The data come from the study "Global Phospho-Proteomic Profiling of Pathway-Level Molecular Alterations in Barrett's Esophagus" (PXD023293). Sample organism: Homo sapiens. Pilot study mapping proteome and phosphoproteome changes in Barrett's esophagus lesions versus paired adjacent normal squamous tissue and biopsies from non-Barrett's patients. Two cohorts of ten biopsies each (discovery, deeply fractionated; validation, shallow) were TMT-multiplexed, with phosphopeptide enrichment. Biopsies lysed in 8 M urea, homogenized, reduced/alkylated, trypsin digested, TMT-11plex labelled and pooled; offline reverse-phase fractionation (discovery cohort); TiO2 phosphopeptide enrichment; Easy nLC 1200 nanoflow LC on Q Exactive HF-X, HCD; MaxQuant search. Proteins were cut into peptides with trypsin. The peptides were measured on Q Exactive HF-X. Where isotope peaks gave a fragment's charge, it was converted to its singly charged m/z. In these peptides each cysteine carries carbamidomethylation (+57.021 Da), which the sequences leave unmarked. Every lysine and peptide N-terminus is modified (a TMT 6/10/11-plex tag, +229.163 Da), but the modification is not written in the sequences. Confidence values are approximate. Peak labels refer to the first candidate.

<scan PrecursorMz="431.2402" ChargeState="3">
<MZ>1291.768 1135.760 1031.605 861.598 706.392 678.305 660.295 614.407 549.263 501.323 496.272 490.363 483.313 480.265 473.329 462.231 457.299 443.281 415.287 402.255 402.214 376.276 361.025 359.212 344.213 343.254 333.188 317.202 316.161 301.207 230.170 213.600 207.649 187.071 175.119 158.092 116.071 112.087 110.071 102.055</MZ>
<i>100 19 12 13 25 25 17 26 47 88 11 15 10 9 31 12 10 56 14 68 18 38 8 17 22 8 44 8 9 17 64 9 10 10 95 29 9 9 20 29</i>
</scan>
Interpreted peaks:
y1: 175.119
y3: 333.188
y4: 462.231
y5: 549.263
y6: 678.305
b1: 301.207
b2: 402.255
b3: 501.323
b4: 614.407
y1-NH3: 158.092
y3-NH3: 316.161
y6-H2O: 660.295
b3-H2O: 483.313
a3: 473.329
EG internal: 187.071
Imm-E: 102.055
Imm-R-NH3: 112.087
whole tag: 230.170
Plausible peptides:
1) ATVLESEGTR (confidence 99%)
Formula: C51[13C]4H95N14[15N]O20; Theoretical neutral mass: 1290.6982 Da; Mass error: +0.4 ppm; Intensity explained: 58%; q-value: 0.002; Species: Homo sapiens; Observed mass: 1290.699 Da; Residues the ladder does not order: G8-T9